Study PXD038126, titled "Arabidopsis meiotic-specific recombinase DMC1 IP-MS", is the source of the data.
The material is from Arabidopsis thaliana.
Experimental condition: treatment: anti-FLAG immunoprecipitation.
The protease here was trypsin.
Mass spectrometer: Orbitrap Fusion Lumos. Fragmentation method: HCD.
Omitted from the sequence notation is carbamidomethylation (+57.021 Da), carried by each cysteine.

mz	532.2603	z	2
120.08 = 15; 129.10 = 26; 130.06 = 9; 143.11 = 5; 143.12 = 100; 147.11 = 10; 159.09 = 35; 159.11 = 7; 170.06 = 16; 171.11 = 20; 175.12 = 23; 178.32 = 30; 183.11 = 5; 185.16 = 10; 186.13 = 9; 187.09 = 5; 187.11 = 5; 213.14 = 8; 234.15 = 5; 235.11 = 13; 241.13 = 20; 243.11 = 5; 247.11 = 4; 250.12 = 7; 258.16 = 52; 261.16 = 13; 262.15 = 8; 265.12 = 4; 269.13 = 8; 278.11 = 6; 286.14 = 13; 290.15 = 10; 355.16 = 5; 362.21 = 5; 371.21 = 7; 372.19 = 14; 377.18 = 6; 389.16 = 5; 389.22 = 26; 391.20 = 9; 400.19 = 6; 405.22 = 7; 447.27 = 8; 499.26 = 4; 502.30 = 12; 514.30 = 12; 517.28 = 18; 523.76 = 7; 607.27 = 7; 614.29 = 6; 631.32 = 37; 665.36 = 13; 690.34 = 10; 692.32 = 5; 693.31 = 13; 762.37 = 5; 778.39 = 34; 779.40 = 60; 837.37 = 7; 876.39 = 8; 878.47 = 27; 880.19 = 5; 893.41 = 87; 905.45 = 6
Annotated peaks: {"immonium F": 120.08, "a(2)": 143.12, "b(2)": 171.11, "y(1)": 175.12, "internal NQ": 243.11, "b(3)": 286.14, "y(2)": 290.15, "y(3)-H2O": 371.21, "y(3)-NH3": 372.19, "y(3)": 389.22, "y(4)-H2O": 499.26, "y(4)": 517.28, "y(5)-NH3": 614.29, "y(5)": 631.32, "y(6)": 778.39, "y(7)-NH3": 876.39, "y(7)": 893.41}
Proposed peptides:
* GIDFNQVDR	confident, 99%
Precursor error: -3.2 ppm | Backbone bonds with an ion: 7 of 8 | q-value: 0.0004
Probable co-eluting peptide: WVNYIQNK (2+), giving y(1) 147.11, y(2) 261.16, y(4) 502.30, y(5) 665.36, y(6) 779.40, y(7) 878.47